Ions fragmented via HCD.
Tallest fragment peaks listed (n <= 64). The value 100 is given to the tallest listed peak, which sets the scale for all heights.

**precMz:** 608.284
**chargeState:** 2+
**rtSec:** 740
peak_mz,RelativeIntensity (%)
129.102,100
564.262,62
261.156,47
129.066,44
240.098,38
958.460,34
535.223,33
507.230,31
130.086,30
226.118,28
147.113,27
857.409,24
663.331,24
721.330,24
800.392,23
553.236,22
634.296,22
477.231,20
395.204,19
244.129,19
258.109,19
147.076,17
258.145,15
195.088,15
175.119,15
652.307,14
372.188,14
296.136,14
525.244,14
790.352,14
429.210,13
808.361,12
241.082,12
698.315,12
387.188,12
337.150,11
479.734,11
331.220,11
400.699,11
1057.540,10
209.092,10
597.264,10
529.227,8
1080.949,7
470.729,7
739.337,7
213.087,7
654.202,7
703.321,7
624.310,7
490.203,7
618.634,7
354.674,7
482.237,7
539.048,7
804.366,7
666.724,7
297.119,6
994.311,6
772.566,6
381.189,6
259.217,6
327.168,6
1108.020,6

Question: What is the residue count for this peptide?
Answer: It has 11 residues.

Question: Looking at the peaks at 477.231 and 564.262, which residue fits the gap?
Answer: Peak-to-peak difference 87.031; matches serine (S), residue mass 87.032.

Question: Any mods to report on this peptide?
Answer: No modifications to list.

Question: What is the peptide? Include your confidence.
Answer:
  EQTGHVSSENK 99%

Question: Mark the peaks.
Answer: {"129.102": "y1-H2O", "564.262": "y5", "261.156": "y2", "240.098": "b2-H2O", "958.460": "y9", "130.086": "y1-NH3", "147.113": "y1", "857.409": "y8", "663.331": "y6", "721.330": "b7-H2O", "800.392": "y7", "553.236": "b5", "634.296": "b6-H2O", "477.231": "y4", "395.204": "int. TGHV", "244.129": "y2-NH3", "258.109": "b2", "195.088": "int. GH", "652.307": "b6", "372.188": "y3-H2O", "296.136": "int. TGH", "525.244": "a5", "429.210": "y8++", "808.361": "b8-H2O", "241.082": "b2-NH3", "479.734": "y9++", "400.699": "y7++", "470.729": "y9-H2O++", "739.337": "b7", "624.310": "a6", "381.189": "int. GHVS"}

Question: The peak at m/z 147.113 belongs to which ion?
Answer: The peak at m/z 147.113 is the ion y1, which here means the last residue (K), charge 1+.